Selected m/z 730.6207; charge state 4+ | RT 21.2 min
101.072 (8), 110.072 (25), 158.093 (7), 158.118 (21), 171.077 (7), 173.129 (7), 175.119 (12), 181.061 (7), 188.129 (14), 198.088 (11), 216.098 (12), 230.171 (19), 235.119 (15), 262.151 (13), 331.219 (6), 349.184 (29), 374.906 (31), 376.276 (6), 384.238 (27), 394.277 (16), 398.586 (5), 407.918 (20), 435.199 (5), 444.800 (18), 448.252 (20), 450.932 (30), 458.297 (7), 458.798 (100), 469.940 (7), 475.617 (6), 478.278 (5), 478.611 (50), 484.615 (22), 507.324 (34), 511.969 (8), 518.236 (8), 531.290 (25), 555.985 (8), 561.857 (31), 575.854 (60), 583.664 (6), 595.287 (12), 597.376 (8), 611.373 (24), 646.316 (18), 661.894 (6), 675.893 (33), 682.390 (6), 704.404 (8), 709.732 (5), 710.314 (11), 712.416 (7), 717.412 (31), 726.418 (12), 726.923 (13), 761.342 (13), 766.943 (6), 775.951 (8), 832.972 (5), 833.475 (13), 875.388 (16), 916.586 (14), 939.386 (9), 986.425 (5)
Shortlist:
* (+229.16)-TVK(+229.16)EPHAETVNTSQNDDM(+15.99)VSSR, probability 0.99
Error: +3.1 ppm | Cleavages seen: 17 of 21 | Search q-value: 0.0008 | Taxon: Mus musculus
Peak annotations: b4²⁺ at 458.798; b6²⁺ at 575.854; b5²⁺ at 507.324; b8²⁺ at 675.893; b9-H2O²⁺ at 717.412; b8³⁺ at 450.932; y3 at 349.184; b6³⁺ at 384.238; immonium H at 110.072; y5-CH4SO at 531.290; b7²⁺ at 611.373; b9³⁺ at 484.615; y4 at 448.252; b7³⁺ at 407.918; cleaved tag at 230.171; y6-CH4SO at 646.316; y8-CH4SO at 875.388; b3²⁺ at 394.277; internal-PH at 235.119; b4 at 916.586; b9²⁺+i at 726.923; y2 at 262.151; y7-CH4SO at 761.342; y5 at 595.287; y1 at 175.119; b9²⁺ at 726.418; internal-NT at 216.098; y6 at 710.314; internal-NT-H2O at 198.088; y8 at 939.386; b10²⁺ at 775.951; immonium Q at 101.072; y1-NH3 at 158.093; b1 at 331.219; b10-H2O²⁺ at 766.943; b11²⁺ at 832.972; internal-EPHA at 435.199

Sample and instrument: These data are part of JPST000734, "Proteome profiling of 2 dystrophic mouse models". Organism: Mus musculus. Enzyme used for proteolysis: trypsin. Acquisition details: instrument Q Exactive, fragmentation HCD.